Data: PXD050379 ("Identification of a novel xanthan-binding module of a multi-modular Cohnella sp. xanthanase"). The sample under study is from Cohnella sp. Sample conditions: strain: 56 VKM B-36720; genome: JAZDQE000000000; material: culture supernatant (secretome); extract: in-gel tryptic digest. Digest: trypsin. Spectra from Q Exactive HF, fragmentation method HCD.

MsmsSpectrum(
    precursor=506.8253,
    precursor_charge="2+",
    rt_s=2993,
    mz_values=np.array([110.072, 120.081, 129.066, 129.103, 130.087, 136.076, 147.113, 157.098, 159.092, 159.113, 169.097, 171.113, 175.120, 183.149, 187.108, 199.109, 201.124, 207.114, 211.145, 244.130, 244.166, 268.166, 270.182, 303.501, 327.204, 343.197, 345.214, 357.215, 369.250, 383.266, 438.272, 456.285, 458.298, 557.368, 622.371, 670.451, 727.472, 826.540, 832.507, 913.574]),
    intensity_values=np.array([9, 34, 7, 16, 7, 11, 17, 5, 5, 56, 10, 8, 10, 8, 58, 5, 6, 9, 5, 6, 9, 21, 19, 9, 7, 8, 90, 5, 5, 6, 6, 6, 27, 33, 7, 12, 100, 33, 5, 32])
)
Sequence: VSVGIVLPTK
Estimated confidence: firm
Molecular formula: C47H85N11O13; Mass error: +3.2 ppm; Intensity explained: 83%; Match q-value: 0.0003; Protein match: Sugar ABC transporter substrate-binding protein (chvE, A0ABT6TLF7)
Peak annotations: 129.103 y(1)-H2O | 130.087 y(1)-NH3 | 147.113 y(1) | 157.098 VG internal | 159.113 a(2) | 169.097 b(2)-H2O | 171.113 GI internal | 183.149 LP-CO internal | 187.108 b(2) | 199.109 PT internal | 211.145 LP internal | 244.130 SVG internal | 268.166 b(3)-H2O | 270.182 y(5)-H2O^2 | 327.204 y(3)-H2O | 343.197 b(4) | 345.214 y(3) | 357.215 SVGI internal | 369.250 VGIV internal | 383.266 GIVL internal | 438.272 b(5)-H2O | 456.285 b(5) | 458.298 y(4) | 557.368 y(5) | 670.451 y(6) | 727.472 y(7) | 826.540 y(8) | 913.574 y(9)